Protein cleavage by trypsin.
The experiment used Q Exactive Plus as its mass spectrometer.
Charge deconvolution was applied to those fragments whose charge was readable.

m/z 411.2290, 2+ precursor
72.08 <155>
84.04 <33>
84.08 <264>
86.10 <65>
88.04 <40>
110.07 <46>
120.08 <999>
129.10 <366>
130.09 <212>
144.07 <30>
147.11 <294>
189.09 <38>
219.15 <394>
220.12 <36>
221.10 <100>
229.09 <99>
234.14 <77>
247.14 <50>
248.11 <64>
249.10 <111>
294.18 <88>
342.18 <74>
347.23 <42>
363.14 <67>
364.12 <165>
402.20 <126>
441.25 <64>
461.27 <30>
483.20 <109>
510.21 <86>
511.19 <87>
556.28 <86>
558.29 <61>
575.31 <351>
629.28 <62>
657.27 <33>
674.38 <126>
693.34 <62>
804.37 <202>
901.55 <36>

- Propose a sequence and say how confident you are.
  FVNNLSK
Posterior probability: 99%
Also possible: nothing close

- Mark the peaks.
  immonium V at 72.08 | immonium K-NH3 at 84.08 | immonium L/I at 86.10 | immonium F at 120.08 | y1-H2O at 129.10 | y1-NH3 at 130.09 | y1 at 147.11 | a2 at 219.15 | int. NN at 229.09 | y2 at 234.14 | b2 at 247.14 | int. NNL at 342.18 | y3 at 347.23 | int. VNNL at 441.25 | y4 at 461.27 | y5-NH3 at 558.29 | y5 at 575.31 | y6 at 674.38

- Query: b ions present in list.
  b2.

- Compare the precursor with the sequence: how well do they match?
  The calculated value is m/z 411.2294, and the resulting error is -1.0 ppm.

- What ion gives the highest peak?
  At m/z 120.08 the ion is immonium F, which denotes the immonium ion of phenylalanine.